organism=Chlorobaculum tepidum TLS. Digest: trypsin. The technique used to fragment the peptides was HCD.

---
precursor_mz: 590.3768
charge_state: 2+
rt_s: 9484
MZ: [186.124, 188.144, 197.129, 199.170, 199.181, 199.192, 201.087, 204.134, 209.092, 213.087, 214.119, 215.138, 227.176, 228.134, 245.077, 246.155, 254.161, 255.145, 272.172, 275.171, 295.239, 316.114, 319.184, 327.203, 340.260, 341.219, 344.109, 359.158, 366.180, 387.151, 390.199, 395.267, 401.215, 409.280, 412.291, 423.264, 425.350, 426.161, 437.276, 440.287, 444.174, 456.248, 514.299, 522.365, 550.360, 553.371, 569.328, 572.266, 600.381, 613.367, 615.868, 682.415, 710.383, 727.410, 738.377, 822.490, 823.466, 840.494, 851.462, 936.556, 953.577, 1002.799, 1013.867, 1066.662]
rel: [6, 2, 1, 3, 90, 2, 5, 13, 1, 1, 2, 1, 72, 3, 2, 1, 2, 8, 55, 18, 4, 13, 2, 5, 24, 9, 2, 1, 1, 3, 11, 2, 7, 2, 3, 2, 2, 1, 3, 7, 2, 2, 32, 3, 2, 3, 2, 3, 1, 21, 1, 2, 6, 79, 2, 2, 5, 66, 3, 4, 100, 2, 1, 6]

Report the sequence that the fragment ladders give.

The precursor appears at m/z 590.3768 with charge 2+; its neutral mass is 1178.739 Da.

Reading the y ions from the C-terminus, with water plus a proton (19.018) as the start:
y2 272.172: +253.154 = possibly P + R
y3 401.215: +129.043 = E
y4 514.299: +113.084 = L/I
y5 613.367: +99.068 = V
y6 727.410: +114.043 = N
y7 840.494: +113.084 = L/I
y8 953.577: +113.083 = L/I
y9 1066.662: +113.085 = L/I
What is left from the last y ion to MH+: 113.08 = L/I

Here is the b series, read from the N-terminus and starting from a proton (1.007):
b2 227.176: +226.169 = maybe L/I + L/I
b3 340.260: +113.084 = L/I

Together the steps give LLLLNVLE[253.154], with each open stretch written as its mass. Each L may be isoleucine.

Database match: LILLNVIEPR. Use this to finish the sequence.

The gap of 253.154 is PR, calculated 253.154.
Its calculated mass is 1178.739 Da, and the precursor gives 1178.739.

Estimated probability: 99%
Fragment ions:
- 953.577: y8
- 199.181: a2
- 727.410: y6
- 227.176: b2
- 840.494: y7
- 272.172: y2
- 514.299: y4
- 340.260: b3
- 613.367: y5
- 341.219: int. LLN
- 255.145: y2-NH3
- 401.215: y3
- 440.287: int. LLNV
- 710.383: y6-NH3
- 186.124: int. NV-CO
- 1066.662: y9
- 327.203: int. LNV
- 823.466: y7-NH3
- 936.556: y8-NH3
- 228.134: int. LN
- 214.119: int. NV
- 254.161: y2-H2O
- 456.248: int. NVIE
- 822.490: y7-H2O
- 550.360: b5-NH3